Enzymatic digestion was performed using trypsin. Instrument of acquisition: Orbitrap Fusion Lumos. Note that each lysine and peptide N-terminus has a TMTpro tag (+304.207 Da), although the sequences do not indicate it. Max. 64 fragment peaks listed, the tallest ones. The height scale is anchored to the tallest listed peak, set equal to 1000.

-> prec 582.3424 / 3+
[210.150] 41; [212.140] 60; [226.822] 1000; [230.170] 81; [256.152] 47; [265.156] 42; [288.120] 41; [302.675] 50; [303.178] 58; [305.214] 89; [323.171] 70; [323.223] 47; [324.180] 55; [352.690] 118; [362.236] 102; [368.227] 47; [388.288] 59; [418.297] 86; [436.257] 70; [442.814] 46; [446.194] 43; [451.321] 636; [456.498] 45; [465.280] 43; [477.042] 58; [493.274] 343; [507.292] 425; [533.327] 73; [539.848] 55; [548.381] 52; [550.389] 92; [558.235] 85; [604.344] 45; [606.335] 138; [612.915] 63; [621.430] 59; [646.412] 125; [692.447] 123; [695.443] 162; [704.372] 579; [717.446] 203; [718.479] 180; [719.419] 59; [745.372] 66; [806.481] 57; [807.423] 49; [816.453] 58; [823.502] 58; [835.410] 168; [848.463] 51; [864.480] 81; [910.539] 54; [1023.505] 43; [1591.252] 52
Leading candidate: IDLAM(ox)YPAVK
Match confidence: firm, 99%
Mods: oxidation on M5; Molecular formula: C68[13C]14H135N13[15N]4O21S; Calculated mass: 1744.0090 Da; Precursor mass error: -2.1 ppm; Share of listed intensity explained: 24%; Observed mass: 1744.005 Da
Assignments:
* 305.214 = intact tag
* 418.297 = b1
* 451.321 = y1
* 533.327 = b2
* 550.389 = y2
* 621.430 = y3
* 646.412 = b3
* 717.446 = b4
* 718.479 = y4
* 864.480 = b5